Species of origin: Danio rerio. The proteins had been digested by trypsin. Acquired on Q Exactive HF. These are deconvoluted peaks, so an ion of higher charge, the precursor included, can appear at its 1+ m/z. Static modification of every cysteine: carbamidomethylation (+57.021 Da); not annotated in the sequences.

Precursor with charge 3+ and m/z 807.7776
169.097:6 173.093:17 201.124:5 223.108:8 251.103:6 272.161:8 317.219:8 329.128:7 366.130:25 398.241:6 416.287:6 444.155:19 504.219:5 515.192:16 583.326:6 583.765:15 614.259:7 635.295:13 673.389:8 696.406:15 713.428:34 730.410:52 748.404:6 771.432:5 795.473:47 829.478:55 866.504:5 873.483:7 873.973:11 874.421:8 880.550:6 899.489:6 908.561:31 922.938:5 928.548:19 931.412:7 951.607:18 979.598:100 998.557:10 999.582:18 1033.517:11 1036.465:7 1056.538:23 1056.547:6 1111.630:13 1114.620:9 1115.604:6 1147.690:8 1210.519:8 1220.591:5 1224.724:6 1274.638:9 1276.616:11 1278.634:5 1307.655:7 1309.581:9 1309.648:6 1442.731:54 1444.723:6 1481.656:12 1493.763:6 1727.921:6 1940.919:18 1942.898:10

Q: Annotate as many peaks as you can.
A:
  169.097 internal-AP
  317.219 y_3
  329.128 internal-PAC
  398.241 b_7++
  416.287 y_4
  444.155 internal-PACD
  515.192 internal-PACDA
  583.326 b_5
  614.259 internal-PACDAV
  673.389 y_6
  696.406 b_6
  730.410 y_7
  795.473 b_7
  829.478 y_8
  908.561 b_8
  928.548 y_9
  979.598 b_9
  999.582 y_10
  1114.620 y_11
  1147.690 b_11
  1274.638 y_12
  1442.731 y_14

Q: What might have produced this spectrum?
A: LRTPDLVLAPACDAVVGQEVAVK, 0.99

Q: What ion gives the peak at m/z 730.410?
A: m/z 730.410 is y_7: the last 7 residues (GQEVAVK), charge 1+.

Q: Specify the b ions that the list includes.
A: b5, b6, b7, b8, b9 and b11.

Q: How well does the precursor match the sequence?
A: The mass error is +0.5 ppm, as the calculated m/z is 807.7772.